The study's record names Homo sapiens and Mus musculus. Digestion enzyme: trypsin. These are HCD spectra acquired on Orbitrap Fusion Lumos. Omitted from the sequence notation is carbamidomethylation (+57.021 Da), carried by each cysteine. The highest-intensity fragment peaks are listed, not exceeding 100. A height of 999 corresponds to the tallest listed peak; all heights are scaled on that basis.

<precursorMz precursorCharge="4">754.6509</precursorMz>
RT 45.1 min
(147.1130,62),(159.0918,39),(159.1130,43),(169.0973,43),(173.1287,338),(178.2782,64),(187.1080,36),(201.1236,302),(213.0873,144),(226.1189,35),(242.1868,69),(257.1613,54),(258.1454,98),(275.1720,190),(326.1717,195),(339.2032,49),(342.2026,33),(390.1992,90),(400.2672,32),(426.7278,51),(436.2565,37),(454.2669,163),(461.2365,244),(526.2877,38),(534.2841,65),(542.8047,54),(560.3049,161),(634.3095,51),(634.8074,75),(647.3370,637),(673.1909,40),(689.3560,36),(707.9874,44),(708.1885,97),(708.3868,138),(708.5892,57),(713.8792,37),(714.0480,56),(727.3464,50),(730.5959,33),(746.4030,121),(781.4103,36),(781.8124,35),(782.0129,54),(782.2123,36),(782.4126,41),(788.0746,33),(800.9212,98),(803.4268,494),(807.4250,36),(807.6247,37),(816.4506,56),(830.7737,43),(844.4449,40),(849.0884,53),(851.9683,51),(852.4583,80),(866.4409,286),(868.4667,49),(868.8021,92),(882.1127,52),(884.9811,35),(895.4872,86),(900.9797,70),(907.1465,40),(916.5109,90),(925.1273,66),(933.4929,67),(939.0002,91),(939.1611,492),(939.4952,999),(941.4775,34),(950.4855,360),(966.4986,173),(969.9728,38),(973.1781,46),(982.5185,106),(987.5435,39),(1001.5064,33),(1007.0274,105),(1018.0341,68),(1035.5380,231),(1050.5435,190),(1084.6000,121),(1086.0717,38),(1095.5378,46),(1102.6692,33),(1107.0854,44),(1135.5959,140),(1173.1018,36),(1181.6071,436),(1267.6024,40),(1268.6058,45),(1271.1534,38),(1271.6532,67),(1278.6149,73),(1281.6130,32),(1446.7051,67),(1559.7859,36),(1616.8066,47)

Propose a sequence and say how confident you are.
* VTPDLKPTEASSSAFRLMPALGVSVADQK, 0.99

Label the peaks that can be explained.
147.11 = y1; 159.11 = VS-CO internal; 169.10 = PA internal; 173.13 = a2; 187.11 = VS internal; 201.12 = b2; 213.09 = PD internal; 242.19 = LK internal; 257.16 = y2-H2O; 258.15 = y2-NH3; 275.17 = y2; 326.17 = PDL internal; 339.20 = PALG internal; 390.20 = y3; 454.27 = PDLK internal; 461.24 = y4; 526.29 = b5; 542.80 = y11 2+; 560.30 = y5; 647.34 = y6; 746.40 = y7; 788.07 = y23 3+; 803.43 = y8; 816.45 = y15 2+; 830.77 = y24 3+; 844.44 = b16 2+; 851.97 = y16 2+; 852.46 = b25 3+; 868.47 = y25 3+; 868.80 = y25 3+ M+1; 895.49 = y17 2+; 900.98 = b17 2+; 916.51 = y9; 939.00 = y18 2+; 939.16 = y27 3+; 939.50 = y27 3+ M+1; 966.50 = b18 2+; 982.52 = y19 2+; 987.54 = y10; 1018.03 = y20 2+; 1035.54 = b10-NH3; 1050.54 = b20 2+; 1084.60 = y11; 1107.09 = b21 2+; 1135.60 = b22 2+; 1173.10 = y23-NH3 2+; 1181.61 = y23 2+